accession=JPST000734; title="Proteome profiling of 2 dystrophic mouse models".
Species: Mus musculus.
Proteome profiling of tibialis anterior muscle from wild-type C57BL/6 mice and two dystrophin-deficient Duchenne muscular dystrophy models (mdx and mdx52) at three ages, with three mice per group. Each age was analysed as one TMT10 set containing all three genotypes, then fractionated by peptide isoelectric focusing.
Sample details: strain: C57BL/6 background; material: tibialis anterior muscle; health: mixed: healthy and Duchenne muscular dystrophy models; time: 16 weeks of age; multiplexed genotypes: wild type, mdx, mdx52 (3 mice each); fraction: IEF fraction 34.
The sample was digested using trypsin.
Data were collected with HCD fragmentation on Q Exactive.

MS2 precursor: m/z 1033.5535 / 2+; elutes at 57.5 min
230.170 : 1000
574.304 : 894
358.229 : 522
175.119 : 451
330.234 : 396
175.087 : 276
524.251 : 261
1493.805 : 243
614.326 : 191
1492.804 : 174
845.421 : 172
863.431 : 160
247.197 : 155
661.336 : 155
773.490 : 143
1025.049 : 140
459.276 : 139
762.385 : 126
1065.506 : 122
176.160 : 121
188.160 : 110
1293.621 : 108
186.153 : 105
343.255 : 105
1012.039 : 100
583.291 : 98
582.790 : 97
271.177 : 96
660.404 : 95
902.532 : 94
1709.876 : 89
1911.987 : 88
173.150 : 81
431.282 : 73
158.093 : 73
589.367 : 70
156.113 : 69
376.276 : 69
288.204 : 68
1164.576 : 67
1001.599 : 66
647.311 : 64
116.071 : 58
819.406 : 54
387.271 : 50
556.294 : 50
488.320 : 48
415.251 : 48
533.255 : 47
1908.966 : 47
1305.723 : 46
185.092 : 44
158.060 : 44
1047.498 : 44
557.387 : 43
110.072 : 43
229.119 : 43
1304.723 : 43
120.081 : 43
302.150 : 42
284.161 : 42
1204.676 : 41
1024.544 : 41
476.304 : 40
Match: [TMT6plex]-QTDSTTW[Oxidation]VELATTVIR (probable)
Modifications: a TMT 6/10/11-plex tag on the N-terminus and oxidation on W7
Formula: C87[13C]4H149N22[15N]O31
Backbone bonds with an ion: 15 of 15
Source protein: Titin (Ttn, A2ASS6)
Observed mass: 2065.092 Da
Order taken from the database: none
Assigned peaks: 230.17 intact tag | 574.30 b3 | 358.23 b1 | 175.12 y1 | 330.23 a1 | 1493.81 y13+i | 1492.80 y13 | 845.42 b6-H2O | 863.43 b6 | 661.34 b4 | 773.49 y7 | 1025.05 precursor-NH3^2 | 459.28 b2 | 762.39 b5 | 1065.51 b7 | 1293.62 b9 | 271.18 y2-NH3 | 660.40 y6 | 902.53 y8 | 431.28 a2 | 158.09 y1-NH3 | 589.37 y5 | 288.20 y2 | 1164.58 b8 | 1001.60 y9 | 387.27 y3 | 556.29 b3-H2O | 488.32 y4 | 1305.72 y11+i | 1047.50 b7-H2O | 229.12 int VE | 1304.72 y11 | 302.15 int W[Oxidation]V | 1024.54 precursor-H2O^2